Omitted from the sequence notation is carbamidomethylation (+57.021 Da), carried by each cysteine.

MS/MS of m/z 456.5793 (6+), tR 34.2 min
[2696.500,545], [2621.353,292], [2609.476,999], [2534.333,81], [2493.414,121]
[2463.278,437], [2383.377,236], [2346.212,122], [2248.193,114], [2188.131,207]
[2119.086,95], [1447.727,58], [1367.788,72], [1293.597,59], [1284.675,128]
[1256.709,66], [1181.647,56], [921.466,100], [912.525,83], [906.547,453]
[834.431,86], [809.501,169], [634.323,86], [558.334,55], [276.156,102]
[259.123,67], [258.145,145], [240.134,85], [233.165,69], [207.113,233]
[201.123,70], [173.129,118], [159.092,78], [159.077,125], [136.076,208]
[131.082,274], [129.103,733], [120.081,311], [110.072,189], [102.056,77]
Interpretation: LSASQKALKEKEKADWSSLSRDEK, probability 90%
Modified residues: none | Theoretical neutral mass: 2733.4297 Da | Matched intensity: 34% | Source protein: Cytochrome c oxidase subunit 4 isoform 1, mitochondrial (Cox4i1, P19783) | Residues: 55-78 | Organism: Mus musculus | Precursor neutral mass: 2733.432 Da | Order taken from the database: S4-Q5, K6-K13, A14-W16, S18-L19, S20-D22, E23-K24
Explained peaks: 102.056 -> imm. E, 129.103 -> y_1-H2O, 159.092 -> imm. W, 173.129 -> a_2, 201.123 -> b_2, 258.145 -> y_2-H2O, 276.156 -> y_2, 634.323 -> y_5, 834.431 -> y_7, 921.466 -> y_8, 1293.597 -> y_11, 2248.193 -> y_19, 2463.278 -> y_21, 2534.333 -> y_22, 2621.353 -> y_23

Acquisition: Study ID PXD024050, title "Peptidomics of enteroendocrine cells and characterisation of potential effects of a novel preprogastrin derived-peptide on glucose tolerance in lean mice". The sample was prepared from Mus musculus. Data were acquired on peptides that had not been treated with a protease. Tandem mass spectra were obtained on Q Exactive.